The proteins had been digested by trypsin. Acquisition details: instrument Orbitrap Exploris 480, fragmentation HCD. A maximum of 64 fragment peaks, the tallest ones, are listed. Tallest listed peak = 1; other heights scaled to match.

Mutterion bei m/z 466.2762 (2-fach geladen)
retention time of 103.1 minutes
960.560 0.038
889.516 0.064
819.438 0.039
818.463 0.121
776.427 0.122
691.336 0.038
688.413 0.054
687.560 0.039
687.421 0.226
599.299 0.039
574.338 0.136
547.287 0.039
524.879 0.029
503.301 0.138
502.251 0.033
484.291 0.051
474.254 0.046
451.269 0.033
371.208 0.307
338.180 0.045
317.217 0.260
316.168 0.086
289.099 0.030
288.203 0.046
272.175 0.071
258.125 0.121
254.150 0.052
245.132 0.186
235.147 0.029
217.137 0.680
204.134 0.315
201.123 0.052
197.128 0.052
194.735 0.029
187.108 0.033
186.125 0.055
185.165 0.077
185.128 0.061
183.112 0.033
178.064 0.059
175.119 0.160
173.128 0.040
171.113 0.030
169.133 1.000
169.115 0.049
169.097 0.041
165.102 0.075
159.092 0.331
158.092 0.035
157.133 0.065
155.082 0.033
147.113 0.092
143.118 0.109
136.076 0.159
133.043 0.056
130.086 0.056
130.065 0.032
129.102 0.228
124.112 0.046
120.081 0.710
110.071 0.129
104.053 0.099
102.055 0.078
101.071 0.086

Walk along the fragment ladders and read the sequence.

The precursor's neutral mass is 930.538 Da, given m/z 466.2762 and charge 2+.

Reading the y ions from the C-terminus, with water plus a proton (19.018) as the start:
y1 147.113: +128.095 = K
y2 204.134: +57.021 = G
y3 317.217: +113.083 = L/I
y4 503.301: +186.084 = W
y5 574.338: +71.037 = A
y6 687.421: +113.083 = L/I
y7 818.463: +131.042 = M
Delta (MH+ - last y): 113.08 = L/I

So the match is LMLAWIGK, and its mass works out to 930.536 Da. Note that the steps do not separate L from I.

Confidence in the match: secure
Peak assignments:
imm(M)	104.053
y1-H2O	129.102
y1-NH3	130.086
y1	147.113
imm(W)	159.092
y2-H2O	186.125
y2-NH3	187.108
y2	204.134
a2	217.137
b2	245.132
internal MLA	316.168
y3	317.217
internal LAW	371.208
internal LAWI	484.291
internal MLAW	502.251
y4	503.301
y5	574.338
y6	687.421
y7	818.463